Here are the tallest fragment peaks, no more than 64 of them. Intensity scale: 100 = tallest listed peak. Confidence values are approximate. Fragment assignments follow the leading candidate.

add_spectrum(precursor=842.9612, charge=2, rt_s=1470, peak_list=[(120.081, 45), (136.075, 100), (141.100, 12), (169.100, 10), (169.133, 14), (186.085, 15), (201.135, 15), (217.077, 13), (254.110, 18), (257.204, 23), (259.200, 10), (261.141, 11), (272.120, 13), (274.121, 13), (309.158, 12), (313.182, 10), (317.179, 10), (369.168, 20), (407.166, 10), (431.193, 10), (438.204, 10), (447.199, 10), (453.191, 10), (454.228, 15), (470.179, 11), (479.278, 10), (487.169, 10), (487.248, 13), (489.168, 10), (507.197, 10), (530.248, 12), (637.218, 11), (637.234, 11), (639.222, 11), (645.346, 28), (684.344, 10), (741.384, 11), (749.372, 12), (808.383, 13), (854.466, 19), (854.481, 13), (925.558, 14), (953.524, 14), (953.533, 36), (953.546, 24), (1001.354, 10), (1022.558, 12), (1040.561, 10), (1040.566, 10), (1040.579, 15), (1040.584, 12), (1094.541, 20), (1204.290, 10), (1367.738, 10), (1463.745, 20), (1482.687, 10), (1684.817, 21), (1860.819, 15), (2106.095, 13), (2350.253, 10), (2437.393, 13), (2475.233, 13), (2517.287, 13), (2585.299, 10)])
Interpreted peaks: y2+ at 261.141, y6+ at 645.346, b2+ at 169.100, b7+ at 741.384, b8+ at 854.466, b9+ at 953.546, b10+ at 1040.579, b10-H2O+ at 1022.558, a2+ at 141.100
Ranking:
1. APRDTTVLVSPSSILE: 0.90
Error: +2.1 ppm | Backbone bonds with an ion: 6 of 15 | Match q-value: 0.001 | From protein: Vascular cell adhesion protein 1 (VCAM1, P19320) | Measured neutral mass: 1683.908 Da

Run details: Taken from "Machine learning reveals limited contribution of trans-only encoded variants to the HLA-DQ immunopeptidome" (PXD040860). Source species: Homo sapiens. Conditions of this sample: run type: fraction series; strain: IHW09061; material: HLA-homozygous B lymphoblastoid cells; medium: RPMI with 15% fetal bovine serum and sodium pyruvate; extract: HLA-DQ-bound peptides (SPVL3 antibody affinity eluate); fraction: RP-HPLC fraction 23. Note that the peptides were measured with no protease digestion. The spectra were recorded on TripleTOF 5600.